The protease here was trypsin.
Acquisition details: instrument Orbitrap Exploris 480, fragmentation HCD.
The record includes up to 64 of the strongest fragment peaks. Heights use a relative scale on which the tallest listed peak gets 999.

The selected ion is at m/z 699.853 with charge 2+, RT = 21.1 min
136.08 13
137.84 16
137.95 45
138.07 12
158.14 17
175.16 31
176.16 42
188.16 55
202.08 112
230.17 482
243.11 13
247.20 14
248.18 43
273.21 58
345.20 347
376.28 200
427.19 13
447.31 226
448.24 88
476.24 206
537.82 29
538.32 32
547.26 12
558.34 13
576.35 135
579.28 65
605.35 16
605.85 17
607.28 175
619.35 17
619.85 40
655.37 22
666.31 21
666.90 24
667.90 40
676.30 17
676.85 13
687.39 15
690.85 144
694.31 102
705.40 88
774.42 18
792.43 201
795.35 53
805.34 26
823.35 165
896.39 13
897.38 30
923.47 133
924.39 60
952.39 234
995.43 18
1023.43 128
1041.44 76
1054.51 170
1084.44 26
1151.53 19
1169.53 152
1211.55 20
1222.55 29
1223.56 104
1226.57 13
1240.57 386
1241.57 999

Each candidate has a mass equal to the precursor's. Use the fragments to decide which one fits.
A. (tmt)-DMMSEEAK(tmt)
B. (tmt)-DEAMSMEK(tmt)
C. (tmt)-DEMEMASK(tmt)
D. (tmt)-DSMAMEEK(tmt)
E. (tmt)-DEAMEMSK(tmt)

Pick A, (tmt)-DMMSEEAK(tmt). b and y ions that find a matching peak: 14 for A, 4 for B, 4 for C, 4 for D and 5 for E.

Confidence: 0.99
Identified fragments:
m/z 230.17: tag ion
m/z 345.20: b1
m/z 376.28: y1
m/z 447.31: y2
m/z 448.24: a2
m/z 476.24: b2
m/z 558.34: y3-H2O
m/z 576.35: y3
m/z 579.28: a3
m/z 607.28: b3
m/z 666.31: a4
m/z 676.30: b4-H2O
m/z 687.39: y4-H2O
m/z 690.85: precursor-H2O^2
m/z 694.31: b4
m/z 705.40: y4
m/z 774.42: y5-H2O
m/z 792.43: y5
m/z 795.35: a5
m/z 805.34: b5-H2O
m/z 823.35: b5
m/z 923.47: y6
m/z 952.39: b6
m/z 995.43: a7
m/z 1023.43: b7
m/z 1054.51: y7